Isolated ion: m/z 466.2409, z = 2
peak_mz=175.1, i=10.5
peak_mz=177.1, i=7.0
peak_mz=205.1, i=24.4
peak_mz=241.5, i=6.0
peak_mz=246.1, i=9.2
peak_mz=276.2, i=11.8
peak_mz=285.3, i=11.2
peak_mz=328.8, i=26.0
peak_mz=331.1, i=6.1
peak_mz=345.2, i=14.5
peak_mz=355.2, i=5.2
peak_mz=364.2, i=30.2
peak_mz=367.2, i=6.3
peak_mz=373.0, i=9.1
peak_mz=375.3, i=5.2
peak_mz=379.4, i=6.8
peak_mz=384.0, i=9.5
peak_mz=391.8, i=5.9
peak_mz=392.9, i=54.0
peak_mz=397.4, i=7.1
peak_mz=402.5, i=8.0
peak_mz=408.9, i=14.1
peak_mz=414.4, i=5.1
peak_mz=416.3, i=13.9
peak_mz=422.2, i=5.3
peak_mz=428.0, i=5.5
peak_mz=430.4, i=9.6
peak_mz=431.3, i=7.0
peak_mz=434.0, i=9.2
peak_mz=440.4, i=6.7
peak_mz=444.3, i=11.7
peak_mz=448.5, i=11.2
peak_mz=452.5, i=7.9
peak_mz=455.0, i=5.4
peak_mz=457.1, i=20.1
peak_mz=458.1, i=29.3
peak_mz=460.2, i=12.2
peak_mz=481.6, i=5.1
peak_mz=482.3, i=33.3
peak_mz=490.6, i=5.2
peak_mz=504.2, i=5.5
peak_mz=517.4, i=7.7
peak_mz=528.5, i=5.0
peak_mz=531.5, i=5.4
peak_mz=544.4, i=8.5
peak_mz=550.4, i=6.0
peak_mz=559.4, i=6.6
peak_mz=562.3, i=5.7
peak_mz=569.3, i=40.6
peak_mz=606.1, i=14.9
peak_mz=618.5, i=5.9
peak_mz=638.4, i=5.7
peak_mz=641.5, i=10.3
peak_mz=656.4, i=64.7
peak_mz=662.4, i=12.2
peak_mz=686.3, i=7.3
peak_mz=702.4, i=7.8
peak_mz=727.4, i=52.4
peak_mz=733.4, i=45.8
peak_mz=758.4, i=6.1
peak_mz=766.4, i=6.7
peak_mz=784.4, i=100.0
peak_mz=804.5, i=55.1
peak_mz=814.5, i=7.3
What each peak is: 175.1 (y1); 246.1 (y2); 345.2 (y3); 482.3 (y4); 569.3 (y5); 656.4 (y6); 328.8 (y6²⁺); 727.4 (y7); 364.2 (y7²⁺); 784.4 (y8); 392.9 (y8²⁺); 205.1 (b2); 276.2 (b3); 686.3 (b7); 638.4 (y6-H2O); 766.4 (y8-H2O); 177.1 (a2); 422.2 (a5); 285.3 (y5²⁺ or b6-H2O²⁺); 457.1 (precursor-H2O²⁺)
Candidate: FGASSHVAR
Assignment confidence: 99%
Theoretical neutral mass: 930.4672 Da
Mass error: +0.1 ppm
Share of listed intensity explained: 54%
Cleavages seen: 8 of 8
Precursor neutral mass: 930.467 Da
Order not fixed by the main ion series: none

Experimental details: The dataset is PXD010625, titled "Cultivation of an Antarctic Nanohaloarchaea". Recorded for this sample: run type: fraction series; organism: Candidatus Nanohaloarchaeum antarcticus with Halorubrum lacusprofundi (enrichment co-culture); material: cells (whole cell protein extract); extract: SDS-PAGE gel slice, in-gel trypsin digest; fraction: gel slice below 52 kDa. Digested with trypsin. Spectra from Orbitrap Fusion Lumos. The fragment scans are low resolution (about ±0.5 m/z).